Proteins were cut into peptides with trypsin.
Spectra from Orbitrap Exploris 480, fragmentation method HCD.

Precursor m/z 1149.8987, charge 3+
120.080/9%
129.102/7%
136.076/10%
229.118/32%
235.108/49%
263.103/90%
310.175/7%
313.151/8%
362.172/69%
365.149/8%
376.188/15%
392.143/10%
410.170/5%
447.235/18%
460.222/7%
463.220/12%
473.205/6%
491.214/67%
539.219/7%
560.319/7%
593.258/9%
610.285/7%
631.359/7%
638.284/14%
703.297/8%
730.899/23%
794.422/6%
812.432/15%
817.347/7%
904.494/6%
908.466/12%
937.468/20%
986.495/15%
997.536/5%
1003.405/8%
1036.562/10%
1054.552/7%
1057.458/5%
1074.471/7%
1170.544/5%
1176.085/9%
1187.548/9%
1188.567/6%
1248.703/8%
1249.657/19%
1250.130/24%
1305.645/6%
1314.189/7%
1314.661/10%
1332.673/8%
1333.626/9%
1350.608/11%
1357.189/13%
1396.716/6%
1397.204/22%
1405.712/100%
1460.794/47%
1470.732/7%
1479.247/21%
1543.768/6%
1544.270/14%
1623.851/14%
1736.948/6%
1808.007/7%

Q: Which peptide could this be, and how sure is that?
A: DFVEFPSQFNENWALYPDVLKNYALHYK
How sure: confident, 99%
Other possibilities: n/a

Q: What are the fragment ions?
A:
imm. F: 120.08
y1-H2O: 129.10
imm. Y: 136.08
int VE: 229.12
a2: 235.11
b2: 263.10
y2: 310.18
int PSQ: 313.15
b3: 362.17
int FVE: 376.19
y3: 447.24
int FPSQ: 460.22
a4: 463.22
b4-H2O: 473.21
b4: 491.21
y4: 560.32
a5: 610.29
y5: 631.36
b5: 638.28
y12++: 730.90
y6: 794.42
y13++: 812.43
y15++: 904.49
y7: 908.47
y16++: 997.54
y8: 1036.56
y17++: 1054.55
y19++: 1176.09
y10: 1248.70
y22++: 1357.19
y23-H2O++: 1396.72
y23-NH3++: 1397.20
y23++: 1405.71
y12: 1460.79
y24-NH3++: 1470.73
y24++: 1479.25
y25++: 1543.77
y25++ M+1: 1544.27
y13: 1623.85
y14: 1736.95

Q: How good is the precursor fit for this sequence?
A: The calculated value is m/z 1149.8943, and the resulting error is +3.8 ppm.

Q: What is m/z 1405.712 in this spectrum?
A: The ion observed at m/z 1405.712 is y23++. It represents the last 23 residues (PSQFNENWALYPDVLKNYALHYK), charge 2+.

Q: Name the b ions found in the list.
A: b2, b3, b4 and b5.